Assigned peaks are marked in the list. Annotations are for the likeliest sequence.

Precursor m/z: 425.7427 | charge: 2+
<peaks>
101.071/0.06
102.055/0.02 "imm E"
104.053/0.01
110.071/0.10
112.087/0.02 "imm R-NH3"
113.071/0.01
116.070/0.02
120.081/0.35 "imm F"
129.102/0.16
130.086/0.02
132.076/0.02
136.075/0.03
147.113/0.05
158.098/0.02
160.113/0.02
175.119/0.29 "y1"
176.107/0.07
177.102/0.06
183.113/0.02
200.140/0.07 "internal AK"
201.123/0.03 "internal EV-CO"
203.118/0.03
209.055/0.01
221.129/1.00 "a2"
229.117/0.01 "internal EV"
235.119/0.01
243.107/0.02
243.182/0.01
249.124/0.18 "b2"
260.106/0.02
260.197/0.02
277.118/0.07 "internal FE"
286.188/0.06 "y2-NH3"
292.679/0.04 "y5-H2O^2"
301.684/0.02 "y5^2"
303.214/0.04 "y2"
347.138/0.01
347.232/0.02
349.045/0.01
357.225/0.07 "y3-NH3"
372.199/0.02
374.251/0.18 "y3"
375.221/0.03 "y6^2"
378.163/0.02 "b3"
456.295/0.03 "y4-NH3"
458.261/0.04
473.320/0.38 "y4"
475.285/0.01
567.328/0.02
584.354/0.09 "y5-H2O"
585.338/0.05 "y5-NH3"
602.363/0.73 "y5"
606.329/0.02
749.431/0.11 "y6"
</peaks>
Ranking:
#1 TFEVAKR: firm, 99%
PTMs: none | Elemental formula: C38H63N11O11 | Theoretical neutral mass: 849.4709 Da | Mass error: -0.0 ppm | Share of listed intensity explained: 80% | Bond coverage: 6 of 6 | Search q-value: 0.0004 | Neutral mass: 849.471 Da | Order not fixed by the main ion series: none

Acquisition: Species sampled: Haloferax volcanii. The study maps the protein-protein interaction network of archaeal translation initiation factors and RNA polymerase subunits in Haloferax volcanii. N-terminally His6-tagged baits were overproduced in deletion or wild-type strains, affinity isolated under high salt, and co-isolated proteins identified by LC-MS/MS, with DHFR-overproducing and empty-vector strains as negative controls, in three biological replicates. Experimental condition: material: cytoplasmic extract, nickel affinity eluate; extract: His6-tag co-affinity isolation, tryptic digest. Digestion enzyme: trypsin. Mass spectrometer LTQ Orbitrap Velos, fragmentation HCD.